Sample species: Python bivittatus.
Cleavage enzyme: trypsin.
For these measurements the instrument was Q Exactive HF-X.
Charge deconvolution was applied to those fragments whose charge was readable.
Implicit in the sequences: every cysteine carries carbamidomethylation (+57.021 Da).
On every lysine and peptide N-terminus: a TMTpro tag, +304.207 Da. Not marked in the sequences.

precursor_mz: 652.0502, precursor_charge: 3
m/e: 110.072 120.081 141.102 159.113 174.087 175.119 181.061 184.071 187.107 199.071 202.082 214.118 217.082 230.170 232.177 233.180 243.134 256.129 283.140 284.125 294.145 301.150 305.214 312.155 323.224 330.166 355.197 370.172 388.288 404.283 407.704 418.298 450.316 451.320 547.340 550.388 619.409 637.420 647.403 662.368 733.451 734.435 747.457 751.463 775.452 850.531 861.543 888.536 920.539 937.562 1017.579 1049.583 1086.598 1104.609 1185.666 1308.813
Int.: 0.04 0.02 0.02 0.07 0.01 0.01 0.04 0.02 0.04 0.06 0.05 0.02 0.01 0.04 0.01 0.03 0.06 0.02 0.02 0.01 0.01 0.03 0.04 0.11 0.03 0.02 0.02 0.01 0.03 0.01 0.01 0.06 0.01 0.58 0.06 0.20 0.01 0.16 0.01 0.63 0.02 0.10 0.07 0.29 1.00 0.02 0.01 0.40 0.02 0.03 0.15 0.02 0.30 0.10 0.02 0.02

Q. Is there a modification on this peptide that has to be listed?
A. Negative.

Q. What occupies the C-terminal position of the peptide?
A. It is lysine (K).

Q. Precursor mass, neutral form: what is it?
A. Mass (neutral) 1953.129 Da, computed as (m/z − 1.00728) × 3.

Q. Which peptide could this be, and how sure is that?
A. LEDILESVNSVK - 99%

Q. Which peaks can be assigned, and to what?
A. 159.113 (internal-SV-CO); 174.087 (internal-NS-CO); 184.071 (internal-NS-H2O); 187.107 (internal-SV); 199.071 (internal-ES-H2O); 202.082 (internal-NS); 214.118 (internal-VN); 217.082 (internal-ES); 243.134 (internal-LE); 283.140 (internal-SVN-H2O); 301.150 (internal-SVN); 305.214 (tag ion); 312.155 (internal-LES-H2O); 330.166 (internal-LES); 418.298 (b1); 451.320 (y1); 547.340 (b2); 550.388 (y2); 619.409 (y3-H2O); 637.420 (y3); 662.368 (b3); 733.451 (y4-H2O); 734.435 (y4-NH3); 747.457 (a4); 751.463 (y4); 775.452 (b4); 850.531 (y5); 888.536 (b5); 920.539 (y6-NH3); 937.562 (y6); 1017.579 (b6); 1049.583 (y7-NH3); 1086.598 (b7-H2O); 1104.609 (b7); 1185.666 (b8-H2O)